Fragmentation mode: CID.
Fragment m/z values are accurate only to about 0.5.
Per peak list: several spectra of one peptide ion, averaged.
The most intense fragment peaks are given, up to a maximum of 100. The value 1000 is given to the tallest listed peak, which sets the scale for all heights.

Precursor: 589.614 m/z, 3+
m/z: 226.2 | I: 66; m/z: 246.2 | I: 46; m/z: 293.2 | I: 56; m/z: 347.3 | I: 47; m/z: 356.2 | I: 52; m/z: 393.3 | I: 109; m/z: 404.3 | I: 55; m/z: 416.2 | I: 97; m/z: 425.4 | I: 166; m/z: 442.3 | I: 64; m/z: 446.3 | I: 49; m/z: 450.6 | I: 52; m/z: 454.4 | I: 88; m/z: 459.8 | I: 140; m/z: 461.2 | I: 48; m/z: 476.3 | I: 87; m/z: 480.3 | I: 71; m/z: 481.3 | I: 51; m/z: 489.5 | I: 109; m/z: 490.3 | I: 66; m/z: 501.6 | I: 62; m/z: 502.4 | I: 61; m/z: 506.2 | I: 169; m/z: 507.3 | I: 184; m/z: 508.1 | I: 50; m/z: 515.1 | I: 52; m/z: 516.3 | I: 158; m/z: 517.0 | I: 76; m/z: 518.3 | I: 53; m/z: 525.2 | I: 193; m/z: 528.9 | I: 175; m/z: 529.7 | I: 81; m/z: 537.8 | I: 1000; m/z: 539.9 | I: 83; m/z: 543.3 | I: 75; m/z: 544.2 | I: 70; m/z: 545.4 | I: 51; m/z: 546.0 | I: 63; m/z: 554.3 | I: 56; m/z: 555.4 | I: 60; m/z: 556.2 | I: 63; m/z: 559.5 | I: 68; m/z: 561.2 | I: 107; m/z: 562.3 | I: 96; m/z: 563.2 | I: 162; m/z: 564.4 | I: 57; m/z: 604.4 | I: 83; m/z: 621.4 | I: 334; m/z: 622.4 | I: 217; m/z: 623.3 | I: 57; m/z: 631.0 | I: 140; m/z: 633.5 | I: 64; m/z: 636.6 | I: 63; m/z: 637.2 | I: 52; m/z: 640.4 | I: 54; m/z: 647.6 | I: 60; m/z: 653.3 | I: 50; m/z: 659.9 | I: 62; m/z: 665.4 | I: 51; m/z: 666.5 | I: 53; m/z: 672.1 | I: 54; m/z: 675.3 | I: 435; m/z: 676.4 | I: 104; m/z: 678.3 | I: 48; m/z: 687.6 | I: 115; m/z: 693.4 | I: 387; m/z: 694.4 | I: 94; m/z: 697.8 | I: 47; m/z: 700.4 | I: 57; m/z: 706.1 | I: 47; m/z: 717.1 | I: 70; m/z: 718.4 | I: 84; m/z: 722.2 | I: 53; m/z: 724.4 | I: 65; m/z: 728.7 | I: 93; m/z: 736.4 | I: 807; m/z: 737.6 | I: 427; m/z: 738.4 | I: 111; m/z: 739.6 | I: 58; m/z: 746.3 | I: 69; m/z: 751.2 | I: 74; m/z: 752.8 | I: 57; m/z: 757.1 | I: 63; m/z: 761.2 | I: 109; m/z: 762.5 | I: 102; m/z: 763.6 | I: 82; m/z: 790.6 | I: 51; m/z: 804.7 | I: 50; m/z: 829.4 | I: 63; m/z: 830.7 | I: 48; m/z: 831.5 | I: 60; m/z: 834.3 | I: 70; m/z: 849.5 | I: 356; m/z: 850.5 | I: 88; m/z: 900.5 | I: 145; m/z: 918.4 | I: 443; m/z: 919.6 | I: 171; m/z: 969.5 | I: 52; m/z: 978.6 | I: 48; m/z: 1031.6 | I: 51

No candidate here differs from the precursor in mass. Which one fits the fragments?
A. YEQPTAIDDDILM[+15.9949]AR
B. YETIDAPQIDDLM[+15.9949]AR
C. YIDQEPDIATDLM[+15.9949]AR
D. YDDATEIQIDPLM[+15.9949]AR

B, YETIDAPQIDDLM[+15.9949]AR. Looking at matched b and y ions, we get 9 for A, 18 for B, 7 for C and 8 for D.

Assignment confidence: 0.99
Identified fragments:
246.2 y2
293.2 b2
393.3 y3
425.4 y7^2
459.8 b8^2
489.5 y8^2
507.3 b4
508.1 b4+i
516.3 b9^2
528.9 y9-18^2
537.8 y9^2
604.4 y5-17 or b5-18
621.4 y5
631.0 y11^2
675.3 b6-18
676.4 b6-18+i
687.6 y12^2
693.4 b6
694.4 b6+i
718.4 y6-18
736.4 y6
737.6 y6+i
849.5 y7
850.5 y7+i
900.5 b8-18
918.4 b8
919.6 b8+i
1031.6 b9